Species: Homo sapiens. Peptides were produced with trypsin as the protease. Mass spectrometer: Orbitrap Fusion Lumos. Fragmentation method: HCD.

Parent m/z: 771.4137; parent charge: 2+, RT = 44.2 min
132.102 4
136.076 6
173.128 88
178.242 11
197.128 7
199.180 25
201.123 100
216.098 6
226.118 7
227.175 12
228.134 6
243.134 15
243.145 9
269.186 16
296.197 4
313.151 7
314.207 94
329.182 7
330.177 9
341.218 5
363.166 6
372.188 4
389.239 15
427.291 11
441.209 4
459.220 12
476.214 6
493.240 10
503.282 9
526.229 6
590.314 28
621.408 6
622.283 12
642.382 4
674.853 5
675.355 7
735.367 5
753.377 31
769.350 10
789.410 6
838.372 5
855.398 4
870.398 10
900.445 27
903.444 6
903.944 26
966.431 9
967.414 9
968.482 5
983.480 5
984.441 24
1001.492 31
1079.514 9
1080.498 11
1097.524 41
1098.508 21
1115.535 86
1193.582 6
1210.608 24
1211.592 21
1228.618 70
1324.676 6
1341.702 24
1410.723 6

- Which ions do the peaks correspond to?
  132.102 [y1] | 389.239 [y3] | 503.282 [y4] | 590.314 [y5] | 753.377 [y6] | 900.445 [y7] | 1001.492 [y8] | 1115.535 [y9] | 1228.618 [y10] | 1341.702 [y11] | 201.123 [b2] | 314.207 [b3] | 427.291 [b4] | 642.382 [b6] | 1410.723 [b12] | 243.134 [y2-18] | 735.367 [y6-18] | 983.480 [y8-18] | 1097.524 [y9-18] | 1098.508 [y9-17] | 1210.608 [y10-18] | 1211.592 [y10-17] | 1324.676 [y11-17] | 296.197 [b3-18] | 173.128 [a2] | 199.180 [int. LI-28] | 216.098 [int. NT] | 227.175 [int. LI] | 228.134 [int. IN] | 243.145 [int. NK] | 329.182 [int. INT] | 330.177 [int. SNK] | 341.218 [int. IIN] | 363.166 [int. NTF] | 372.188 [int. NKE] | 459.220 [int. SNKE] | 493.240 [int. YSNK] | 526.229 [int. NTFY] | 136.076 [Imm-Y]

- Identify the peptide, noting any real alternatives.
    SLIINTFYSNKEI (confidence 0.99)

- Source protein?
  Heat shock protein HSP 90-alpha A2 (HSP90AA2P, Q14568), residues 31 to 43; the same sequence is also encoded elsewhere (other genes: 4).

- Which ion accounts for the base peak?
  Peak at m/z 201.123, assigned b2: the first 2 residues (SL), charge 1+.